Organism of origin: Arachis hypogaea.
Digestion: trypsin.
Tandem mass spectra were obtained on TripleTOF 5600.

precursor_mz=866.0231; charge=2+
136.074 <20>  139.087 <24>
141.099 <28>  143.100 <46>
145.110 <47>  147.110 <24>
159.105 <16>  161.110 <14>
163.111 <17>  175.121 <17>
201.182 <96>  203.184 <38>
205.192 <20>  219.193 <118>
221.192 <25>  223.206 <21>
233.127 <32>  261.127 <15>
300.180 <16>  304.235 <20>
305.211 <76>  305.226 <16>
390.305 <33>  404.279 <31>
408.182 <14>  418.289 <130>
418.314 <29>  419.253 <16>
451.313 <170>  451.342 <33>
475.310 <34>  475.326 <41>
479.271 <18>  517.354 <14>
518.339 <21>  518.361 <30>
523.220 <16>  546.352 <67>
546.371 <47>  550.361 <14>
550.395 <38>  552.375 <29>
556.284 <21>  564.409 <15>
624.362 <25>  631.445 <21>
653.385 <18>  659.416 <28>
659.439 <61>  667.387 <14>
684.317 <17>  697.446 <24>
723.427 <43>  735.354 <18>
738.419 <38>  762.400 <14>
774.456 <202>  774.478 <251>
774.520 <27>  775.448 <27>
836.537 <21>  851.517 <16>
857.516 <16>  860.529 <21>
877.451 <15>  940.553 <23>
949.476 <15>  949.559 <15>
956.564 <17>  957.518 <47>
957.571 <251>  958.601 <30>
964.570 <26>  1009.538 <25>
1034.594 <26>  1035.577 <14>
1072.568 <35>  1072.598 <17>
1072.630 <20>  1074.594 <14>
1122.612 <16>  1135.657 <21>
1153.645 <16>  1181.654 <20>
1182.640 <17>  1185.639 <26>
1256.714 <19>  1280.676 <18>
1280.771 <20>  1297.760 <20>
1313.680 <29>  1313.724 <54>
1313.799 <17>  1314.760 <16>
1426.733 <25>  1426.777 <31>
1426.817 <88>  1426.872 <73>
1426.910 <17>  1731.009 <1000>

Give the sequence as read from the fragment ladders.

Precursor m/z = 866.0231, charge = 2+, neutral mass = 1730.032 Da.

y series | from C-terminus | start H2O + H+ (19.018):
y1 451.313: +432.295 = K(+304.21)
y2 550.395: +99.082 = V
y3 697.446: +147.051 = F
y4 860.529: +163.083 = Y
y5 957.571: +97.042 = P
y6 1072.598: +115.027 = D
y8 1256.714: +184.116 = a mass that would fit A + L/I
y9 1313.724: +57.010 = G
From the end of the y ladder to the whole peptide (MH+): 417.31 = L/I with the terminal +304.21

With a proton (1.007) as the starting point, the b ladder from the N-terminus reads:
b1 418.289: +417.282 = L/I with the terminal +304.21
b2 475.326: +57.037 = G
b3 546.352: +71.026 = A
b4 659.439: +113.087 = L/I
b5 774.456: +115.017 = D
b ion 1181.654: +407.198 = an unassigned stretch
From the last b ion up to MH+ less water: 531.37 = a mass that would fit K(+304.21) + V

The spectrum matches [+304.2054]-LGAIDPYFVK[+304.2054], whose calculated mass is 1730.023 Da. Caveat: nothing in these steps tells L from I.

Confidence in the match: 99%
Peak identities: y1 (451.313); y2 (550.395); y3 (697.446); y4 (860.529); y5 (957.571); y6 (1072.598); y8 (1256.714); y9 (1313.724); b1 (418.289); b2 (475.326); b3 (546.352); b4 (659.439); b5 (774.456); b7 (1034.594); b8 (1181.654); y5-NH3 (940.553); a1 (390.305); a3 (518.361); a4 (631.445); parent-NH3++ (857.516); internal DPYF (523.220); imm. Y (136.074); cleaved tag (305.211)